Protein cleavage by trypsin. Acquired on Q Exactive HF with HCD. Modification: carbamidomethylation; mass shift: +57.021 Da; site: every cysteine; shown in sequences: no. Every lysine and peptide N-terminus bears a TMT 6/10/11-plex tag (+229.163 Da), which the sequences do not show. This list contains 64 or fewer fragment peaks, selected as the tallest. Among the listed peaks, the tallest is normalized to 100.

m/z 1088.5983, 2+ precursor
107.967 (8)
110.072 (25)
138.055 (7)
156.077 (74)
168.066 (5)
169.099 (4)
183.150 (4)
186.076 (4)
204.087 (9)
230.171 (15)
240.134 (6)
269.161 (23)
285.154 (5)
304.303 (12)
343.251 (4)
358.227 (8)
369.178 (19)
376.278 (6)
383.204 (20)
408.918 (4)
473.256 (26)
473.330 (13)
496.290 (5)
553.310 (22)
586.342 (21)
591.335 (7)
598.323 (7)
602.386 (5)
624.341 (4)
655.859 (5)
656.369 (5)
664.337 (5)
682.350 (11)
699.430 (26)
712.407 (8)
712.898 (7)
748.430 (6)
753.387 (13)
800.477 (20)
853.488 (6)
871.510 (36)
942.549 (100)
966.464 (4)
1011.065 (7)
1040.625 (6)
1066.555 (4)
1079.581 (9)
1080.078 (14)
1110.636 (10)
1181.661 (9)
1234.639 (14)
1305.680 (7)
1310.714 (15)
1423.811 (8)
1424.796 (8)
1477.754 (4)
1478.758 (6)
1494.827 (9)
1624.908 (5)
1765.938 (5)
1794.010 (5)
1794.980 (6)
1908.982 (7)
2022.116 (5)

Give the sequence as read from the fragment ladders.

Precursor: m/z 1088.5983; charge: 2+; neutral mass: 2175.182 Da.

y series, reading in from the C-terminus, initial value water plus a proton (19.018):
y1 156.077: +137.059 = H
y2 269.161: +113.084 = L/I
y3 383.204: +114.043 = N
y4 496.290: +113.086 = L/I
y5 553.310: +57.020 = G
y6 682.350: +129.040 = E
y7 753.387: +71.037 = A
y? 1066.555: +313.168 = a gap that this step does not resolve
y? 1234.639: +168.084 = a gap that fits A + P (order open)
y? 1305.680: +71.041 = A
y? 1477.754: +172.074 = a gap that fits A + T (order open)
Final y -> MH+: 698.44 = a gap that this step does not resolve

For the b series, read from the N-terminus and start from a proton (1.007):
b1 358.227: +357.220 = Q with the terminal +229.16
b2 473.256: +115.029 = D
b3 586.342: +113.086 = L/I
b4 699.430: +113.088 = L/I
b5 800.477: +101.047 = T
b6 871.510: +71.033 = A
b7 942.549: +71.039 = A
b9 1110.636: +168.087 = a gap that fits A + P (order open)
b10 1181.661: +71.025 = A
b11 1310.714: +129.053 = E
b12 1423.811: +113.097 = L/I
b? 1794.010: +370.199 = a gap that this step does not resolve
What is left from the last b ion to MH+ less water: 364.17 = a gap that this step does not resolve

So far the sequence reads QDLLTAA[168.087]AELAEGLNLH, with masses in place of the unread parts. I and L are not distinguished.

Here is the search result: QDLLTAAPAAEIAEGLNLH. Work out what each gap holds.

The gap of 168.087 is PA, calculated 168.090.
Peptide mass: 2175.174 Da (calculated).

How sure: 99%
Annotated peaks: 942.549 b7; 156.077 y1; 871.510 b6; 699.430 b4; 473.256 b2; 110.072 imm H; 269.161 y2; 553.310 y5; 586.342 b3; 383.204 y3; 800.477 b5; 369.178 int. PAAE; 1310.714 b11; 230.171 cleaved tag; 1234.639 y12; 1080.078 precursor-17^2; 753.387 y7; 682.350 y6; 1110.636 b9; 1494.827 b13; 1181.661 b10; 1079.581 precursor-18^2; 1423.811 b12; 358.227 b1; 1305.680 y13; 853.488 b6-18; 240.134 int. AAP; 1478.758 y15 M+1; 285.154 int. GLN; 664.337 y6-18; 1794.010 b16; 496.290 y4; 1477.754 y15; 169.099 int. AP; 1066.555 y10